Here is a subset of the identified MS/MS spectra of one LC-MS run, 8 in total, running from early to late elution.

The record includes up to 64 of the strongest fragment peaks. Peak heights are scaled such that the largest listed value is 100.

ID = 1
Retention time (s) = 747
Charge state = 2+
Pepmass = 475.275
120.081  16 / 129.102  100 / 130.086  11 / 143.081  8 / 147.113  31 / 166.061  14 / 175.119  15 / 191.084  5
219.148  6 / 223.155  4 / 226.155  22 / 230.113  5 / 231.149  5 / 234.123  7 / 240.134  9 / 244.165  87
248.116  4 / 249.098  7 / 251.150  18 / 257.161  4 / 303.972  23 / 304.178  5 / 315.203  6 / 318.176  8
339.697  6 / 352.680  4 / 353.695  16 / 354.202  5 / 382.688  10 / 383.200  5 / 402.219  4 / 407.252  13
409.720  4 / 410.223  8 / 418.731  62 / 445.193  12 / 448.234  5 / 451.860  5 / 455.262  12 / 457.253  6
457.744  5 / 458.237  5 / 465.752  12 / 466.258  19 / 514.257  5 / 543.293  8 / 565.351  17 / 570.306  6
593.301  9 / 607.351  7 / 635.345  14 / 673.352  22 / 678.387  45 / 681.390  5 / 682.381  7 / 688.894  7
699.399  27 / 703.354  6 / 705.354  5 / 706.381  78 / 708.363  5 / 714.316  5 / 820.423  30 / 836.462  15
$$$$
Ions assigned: 147.113 y1+, 244.165 y2+, 315.203 y3+, 543.293 y5+, 699.399 y6+, 836.462 y7+, 418.731 y7++, 251.150 b2+, 407.252 b3+, 635.345 b5+, 318.176 b5++, 706.381 b6+, 353.695 b6++, 402.219 b7++, 129.102 y1-H2O+, 130.086 y1-NH3+, 226.155 y2-H2O+, 223.155 a2+, 607.351 a5+, 678.387 a6+
First choice: IHRPMAPK, confident, 99%
Explained intensity: 60%
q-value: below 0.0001
From protein: CUE domain-containing protein 2 (CUEDC2, Q9H467)
Organism: Homo sapiens
Measured neutral mass: 948.535 Da

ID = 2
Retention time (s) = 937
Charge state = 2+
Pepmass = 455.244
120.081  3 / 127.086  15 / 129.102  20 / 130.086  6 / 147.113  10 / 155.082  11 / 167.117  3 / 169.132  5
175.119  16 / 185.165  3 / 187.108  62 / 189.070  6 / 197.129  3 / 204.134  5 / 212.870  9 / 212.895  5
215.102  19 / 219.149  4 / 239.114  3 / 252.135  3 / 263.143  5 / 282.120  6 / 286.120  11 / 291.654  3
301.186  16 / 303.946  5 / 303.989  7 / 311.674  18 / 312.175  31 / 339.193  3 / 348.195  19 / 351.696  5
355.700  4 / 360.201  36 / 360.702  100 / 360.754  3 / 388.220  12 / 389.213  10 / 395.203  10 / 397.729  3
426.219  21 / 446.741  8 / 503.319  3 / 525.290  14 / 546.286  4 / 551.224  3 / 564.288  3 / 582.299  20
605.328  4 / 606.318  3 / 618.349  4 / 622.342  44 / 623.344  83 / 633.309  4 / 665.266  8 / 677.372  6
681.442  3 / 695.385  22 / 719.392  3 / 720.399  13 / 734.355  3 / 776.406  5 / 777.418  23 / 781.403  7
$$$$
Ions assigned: 147.113 y1+, 204.134 y2+, 301.186 y3+, 388.220 y4+, 263.143 y5++, 582.299 y6+, 291.654 y6++, 695.385 y7+, 348.195 y7++, 397.729 y8++, 215.102 b2+, 129.102 y1-H2O+, 130.086 y1-NH3+, 564.288 y6-H2O+, 677.372 y7-H2O+, 339.193 y7-H2O++, 777.418 y8-NH3+, 389.213 y8-NH3++, 187.108 a2+, 282.120 int GHS, 395.203 int LGHS
First choice: DVLGHSPGK, confident, 99%
Explained intensity: 34%
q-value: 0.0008
From protein: Uncharacterized protein CXorf49 (CXorf49, A8MYA2)
Organism: Homo sapiens
Measured neutral mass: 908.473 Da
Probable second peptide in the scan: MGPPVGGHR (2+), giving 175.119 y1+, 189.070 b2+, 286.120 b3+, 312.175 y2+, 426.219 y4+, 525.290 y5+, 622.342 y6+, 719.392 y7+

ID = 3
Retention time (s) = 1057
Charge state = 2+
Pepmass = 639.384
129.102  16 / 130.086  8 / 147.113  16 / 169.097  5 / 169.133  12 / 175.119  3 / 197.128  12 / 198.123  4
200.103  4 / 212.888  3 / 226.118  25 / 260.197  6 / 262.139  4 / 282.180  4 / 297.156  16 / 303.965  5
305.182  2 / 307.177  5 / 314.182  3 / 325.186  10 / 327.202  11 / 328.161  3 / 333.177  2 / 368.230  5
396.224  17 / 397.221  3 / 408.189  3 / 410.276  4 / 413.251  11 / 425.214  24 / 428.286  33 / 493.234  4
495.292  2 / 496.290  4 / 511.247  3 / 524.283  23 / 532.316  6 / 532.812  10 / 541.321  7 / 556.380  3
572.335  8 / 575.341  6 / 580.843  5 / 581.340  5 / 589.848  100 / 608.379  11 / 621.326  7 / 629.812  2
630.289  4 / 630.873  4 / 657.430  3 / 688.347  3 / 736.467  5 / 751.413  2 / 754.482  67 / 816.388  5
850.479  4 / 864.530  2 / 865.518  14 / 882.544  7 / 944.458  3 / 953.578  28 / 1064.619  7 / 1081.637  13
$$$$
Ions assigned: 147.113 y1+, 260.197 y2+, 428.286 y4+, 556.380 y5+, 657.430 y6+, 754.482 y7+, 882.544 y8+, 953.578 y9+, 1081.637 y10+, 541.321 y10++, 589.848 y11++, 197.128 b2+, 325.186 b3+, 396.224 b4+, 524.283 b5+, 850.479 b8+, 129.102 y1-H2O+, 130.086 y1-NH3+, 410.276 y4-H2O+, 736.467 y7-H2O+, 864.530 y8-H2O+, 865.518 y8-NH3+, 1064.619 y10-NH3+, 532.316 y10-H2O++, 532.812 y10-NH3++, 580.843 y11-H2O++, 581.340 y11-NH3++, 307.177 b3-H2O+, 169.133 a2+, 368.230 a4+, 496.290 a5+, 630.873 parent-NH3++, 169.097 int PA, 198.123 int PQ-CO, 200.103 int QA, 226.118 int PQ, 282.180 int PAL, 297.156 int PQA, 327.202 int PTK, 328.161 int QAQ, 425.214 int PQAQ, 495.292 int PTKPA, 608.379 int PTKPAL
First choice: VPQAQPTKPALK, confident, 99%
Explained intensity: 87%
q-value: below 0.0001
From protein: Double-stranded RNA-binding protein Staufen homolog 1 (STAU1, O95793)
Organism: Homo sapiens
Measured neutral mass: 1276.753 Da

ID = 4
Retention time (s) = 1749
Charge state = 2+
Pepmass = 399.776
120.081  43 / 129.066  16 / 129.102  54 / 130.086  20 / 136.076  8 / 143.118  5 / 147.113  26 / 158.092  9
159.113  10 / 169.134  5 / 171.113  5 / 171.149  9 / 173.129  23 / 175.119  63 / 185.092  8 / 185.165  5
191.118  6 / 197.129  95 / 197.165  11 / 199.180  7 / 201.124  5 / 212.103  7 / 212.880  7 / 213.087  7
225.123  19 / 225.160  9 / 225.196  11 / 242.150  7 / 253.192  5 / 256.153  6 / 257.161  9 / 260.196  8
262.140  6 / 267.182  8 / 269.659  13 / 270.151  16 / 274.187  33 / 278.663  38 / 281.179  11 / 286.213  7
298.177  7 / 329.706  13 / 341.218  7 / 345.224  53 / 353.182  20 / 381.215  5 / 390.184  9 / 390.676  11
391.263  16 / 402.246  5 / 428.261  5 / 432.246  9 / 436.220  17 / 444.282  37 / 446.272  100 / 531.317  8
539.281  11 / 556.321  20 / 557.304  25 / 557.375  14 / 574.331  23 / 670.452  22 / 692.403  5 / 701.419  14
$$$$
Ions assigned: 147.113 y1+, 260.196 y2+, 444.282 y4+, 670.452 y6+, 129.102 y1-H2O+, 130.086 y1-NH3+, 225.160 b2-NH3+, 391.263 parent-NH3++
First choice: KLLPSLK, fairly confident, 90%
Explained intensity: 17%
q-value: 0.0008
From protein: Protein FAM118B (FAM118B, Q9BPY3)
Organism: Homo sapiens
Measured neutral mass: 797.537 Da

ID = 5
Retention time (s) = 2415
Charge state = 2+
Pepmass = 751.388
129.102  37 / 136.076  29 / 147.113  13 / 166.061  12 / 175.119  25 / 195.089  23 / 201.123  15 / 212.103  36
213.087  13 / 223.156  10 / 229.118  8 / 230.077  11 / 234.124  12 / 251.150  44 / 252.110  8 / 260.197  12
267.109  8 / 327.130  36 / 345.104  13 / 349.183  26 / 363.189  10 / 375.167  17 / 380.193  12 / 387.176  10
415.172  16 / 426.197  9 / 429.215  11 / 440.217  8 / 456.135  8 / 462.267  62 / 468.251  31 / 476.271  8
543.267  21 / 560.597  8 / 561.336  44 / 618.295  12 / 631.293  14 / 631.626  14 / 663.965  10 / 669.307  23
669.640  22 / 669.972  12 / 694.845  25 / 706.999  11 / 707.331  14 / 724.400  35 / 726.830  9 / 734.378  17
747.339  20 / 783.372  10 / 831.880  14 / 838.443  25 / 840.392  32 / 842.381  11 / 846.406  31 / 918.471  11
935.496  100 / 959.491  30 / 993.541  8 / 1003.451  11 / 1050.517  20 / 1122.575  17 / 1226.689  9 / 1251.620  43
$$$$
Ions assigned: 175.119 y1+, 993.541 y8+, 1122.575 y9+, 1251.620 y10+, 694.845 y11++, 251.150 b2+, 380.193 b3+, 223.156 a2+
First choice: LHEENFEITTLR, fairly confident, 90%
Explained intensity: 14%
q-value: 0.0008
From protein: CCA tRNA nucleotidyltransferase 1, mitochondrial (TRNT1, Q96Q11)
Organism: Homo sapiens
Measured neutral mass: 1500.761 Da
Probable second peptide in the scan: HGGYKPSDEHKTDLNPDNLQGGDDLDPNYVLSSR (5+), giving 195.089 b2+, 252.110 b3+, 349.183 y3+, 415.172 b4+, 462.267 y4+, 543.267 b5+, 561.336 y5+, 724.400 y6+, 838.443 y7+, 842.381 b8+, 935.496 y8+, 1050.517 y9+

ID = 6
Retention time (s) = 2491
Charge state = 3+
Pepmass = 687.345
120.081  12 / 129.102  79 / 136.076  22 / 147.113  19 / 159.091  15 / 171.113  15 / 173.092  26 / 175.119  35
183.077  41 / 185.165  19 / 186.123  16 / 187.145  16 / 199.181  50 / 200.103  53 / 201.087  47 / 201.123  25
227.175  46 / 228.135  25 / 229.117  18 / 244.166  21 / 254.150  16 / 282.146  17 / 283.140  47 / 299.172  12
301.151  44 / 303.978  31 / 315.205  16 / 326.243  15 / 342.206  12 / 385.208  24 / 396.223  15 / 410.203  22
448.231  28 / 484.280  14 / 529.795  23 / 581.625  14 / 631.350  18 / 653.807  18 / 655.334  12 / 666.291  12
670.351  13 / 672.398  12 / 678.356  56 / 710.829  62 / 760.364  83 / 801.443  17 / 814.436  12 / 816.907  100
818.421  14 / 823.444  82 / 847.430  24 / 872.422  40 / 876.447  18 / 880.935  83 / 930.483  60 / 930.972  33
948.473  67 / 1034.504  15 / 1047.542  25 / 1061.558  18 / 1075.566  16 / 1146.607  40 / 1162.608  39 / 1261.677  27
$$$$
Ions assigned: 175.119 y1+, 448.231 y3+, 653.807 y10++, 710.829 y11++, 760.364 y12++, 816.907 y13++, 880.935 y14++, 201.087 b2+, 872.422 y14-NH3++, 183.077 b2-H2O+, 282.146 b3-H2O+, 410.203 b4-H2O+, 173.092 a2+, 299.172 int AVQ
First choice: EAVQLVNTREEVEDLC[+57.0215]R, confident, 99%
Explained intensity: 31%
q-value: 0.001
From protein: Delta-1-pyrroline-5-carboxylate synthase (ALDH18A1, P54886)
Organism: Homo sapiens
Measured neutral mass: 2059.013 Da

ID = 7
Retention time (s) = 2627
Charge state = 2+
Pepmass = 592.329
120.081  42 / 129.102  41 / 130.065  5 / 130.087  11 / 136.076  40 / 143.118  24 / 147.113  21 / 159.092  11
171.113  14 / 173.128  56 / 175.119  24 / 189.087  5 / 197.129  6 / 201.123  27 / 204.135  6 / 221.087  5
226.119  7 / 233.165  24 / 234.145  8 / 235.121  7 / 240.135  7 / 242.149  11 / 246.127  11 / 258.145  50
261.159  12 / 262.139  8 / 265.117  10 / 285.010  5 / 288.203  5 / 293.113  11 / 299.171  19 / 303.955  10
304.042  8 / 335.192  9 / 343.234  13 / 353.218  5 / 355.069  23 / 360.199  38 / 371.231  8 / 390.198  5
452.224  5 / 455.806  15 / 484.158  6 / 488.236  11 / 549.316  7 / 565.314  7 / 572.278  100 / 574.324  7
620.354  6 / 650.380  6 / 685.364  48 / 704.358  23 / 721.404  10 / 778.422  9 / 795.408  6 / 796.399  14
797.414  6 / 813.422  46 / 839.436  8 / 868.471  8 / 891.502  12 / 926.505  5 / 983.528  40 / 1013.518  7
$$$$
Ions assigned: 175.119 y1+, 360.199 y3+, 572.278 y5+, 685.364 y6+, 813.422 y7+, 926.505 y8+, 983.528 y9+, 201.123 b2+, 258.145 b3+, 371.231 b4+, 795.408 y7-H2O+, 796.399 y7-NH3+, 240.135 b3-H2O+, 353.218 b4-H2O+, 173.128 a2+, 343.234 a4+, 143.118 int LG-CO, 171.113 int LG, 242.149 int LQ, 299.171 int GLQ
First choice: SLGLQLPDGQR, confident, 99%
Explained intensity: 52%
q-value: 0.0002
From protein: Phosphoribosylformylglycinamidine synthase (PFAS, O15067)
Organism: Homo sapiens
Measured neutral mass: 1182.643 Da
Probable second peptide in the scan: TSEFTAAFVGR (2+), giving 189.087 b2+, 549.316 y5+, 620.354 y6+, 721.404 y7+, 868.471 y8+

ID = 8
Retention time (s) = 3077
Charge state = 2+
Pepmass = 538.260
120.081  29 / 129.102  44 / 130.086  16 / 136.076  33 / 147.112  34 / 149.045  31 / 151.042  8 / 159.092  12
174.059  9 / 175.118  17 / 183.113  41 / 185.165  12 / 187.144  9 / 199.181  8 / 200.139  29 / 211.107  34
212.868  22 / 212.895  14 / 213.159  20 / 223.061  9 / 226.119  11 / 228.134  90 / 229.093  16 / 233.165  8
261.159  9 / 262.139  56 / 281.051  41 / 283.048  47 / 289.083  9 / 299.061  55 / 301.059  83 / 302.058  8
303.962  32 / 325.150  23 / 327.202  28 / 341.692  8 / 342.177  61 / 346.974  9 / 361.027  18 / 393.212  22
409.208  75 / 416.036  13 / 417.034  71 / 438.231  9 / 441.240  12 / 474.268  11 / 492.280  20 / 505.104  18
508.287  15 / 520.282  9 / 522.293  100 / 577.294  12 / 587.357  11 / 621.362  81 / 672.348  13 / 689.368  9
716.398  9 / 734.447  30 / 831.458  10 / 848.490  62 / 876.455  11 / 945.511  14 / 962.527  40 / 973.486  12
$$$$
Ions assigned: 175.118 y1+, 474.268 y4+, 587.357 y5+, 716.398 y6+, 174.059 b1+, 289.083 b2+
First choice: [+42.0106]-MDAELAEVR, fairly confident, 90%
Explained intensity: 4%
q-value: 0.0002
From protein: Centromere protein P (CENPP, Q6IPU0)
Organism: Homo sapiens
Measured neutral mass: 1074.505 Da
Probable second peptide in the scan: LNNLVLFDK (2+), giving 147.112 y1+, 228.134 b2+, 262.139 y2+, 342.177 b3+, 409.208 y3+, 522.293 y4+, 621.362 y5+, 734.447 y6+, 848.490 y7+, 962.527 y8+

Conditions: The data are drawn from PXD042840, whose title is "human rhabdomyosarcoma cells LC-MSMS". The sample was sourced from Homo sapiens. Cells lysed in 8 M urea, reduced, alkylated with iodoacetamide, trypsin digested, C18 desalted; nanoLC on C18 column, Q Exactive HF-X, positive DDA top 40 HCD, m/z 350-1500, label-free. Sample details: strain: RD cell line; EV-A71 strain H; material: cells; medium: DMEM with 2% FBS; treatment: EV-A71 infection + vehicle (PBS); dose: MOI 0.01; time: 24 h. The protease here was trypsin. Frag. method: HCD.